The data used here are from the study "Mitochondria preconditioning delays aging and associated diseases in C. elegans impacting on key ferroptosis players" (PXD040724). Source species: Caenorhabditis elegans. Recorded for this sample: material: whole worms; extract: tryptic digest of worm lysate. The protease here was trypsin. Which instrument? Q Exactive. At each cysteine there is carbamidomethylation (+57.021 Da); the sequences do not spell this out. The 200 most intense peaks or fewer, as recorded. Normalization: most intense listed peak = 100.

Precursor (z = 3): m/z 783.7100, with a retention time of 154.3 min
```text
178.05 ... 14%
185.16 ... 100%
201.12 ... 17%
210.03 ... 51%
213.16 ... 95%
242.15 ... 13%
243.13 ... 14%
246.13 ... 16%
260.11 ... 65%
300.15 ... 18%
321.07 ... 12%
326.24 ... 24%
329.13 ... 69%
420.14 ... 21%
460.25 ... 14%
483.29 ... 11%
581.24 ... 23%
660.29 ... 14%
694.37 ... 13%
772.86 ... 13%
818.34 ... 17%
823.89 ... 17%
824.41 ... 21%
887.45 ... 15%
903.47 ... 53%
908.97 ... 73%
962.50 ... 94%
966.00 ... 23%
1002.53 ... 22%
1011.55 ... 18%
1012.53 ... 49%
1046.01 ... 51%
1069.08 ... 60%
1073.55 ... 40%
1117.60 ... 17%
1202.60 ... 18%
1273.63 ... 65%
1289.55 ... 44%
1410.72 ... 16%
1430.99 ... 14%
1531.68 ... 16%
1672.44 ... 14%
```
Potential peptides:
1. VCCIGIEMIAEAVEDAKQNAK, 90%
Elemental formula: C97H165N27O34S3
Precursor error: -3.9 ppm
Matched intensity: 30%
Source protein: tRNA (uracil(54)-C(5))-methyltransferase (trm-2a, Q9N5L0)
Taxon: Caenorhabditis elegans
Precursor neutral mass: 2348.108 Da
Ion assignments: 908.97 = y17^2+, 260.11 = b2, 1273.63 = y12, 903.47 = y8, 1073.55 = y10, 1002.53 = y9, 420.14 = b3, 300.15 = int. GIE, 1202.60 = y11, 201.12 = y2-17, 460.25 = y4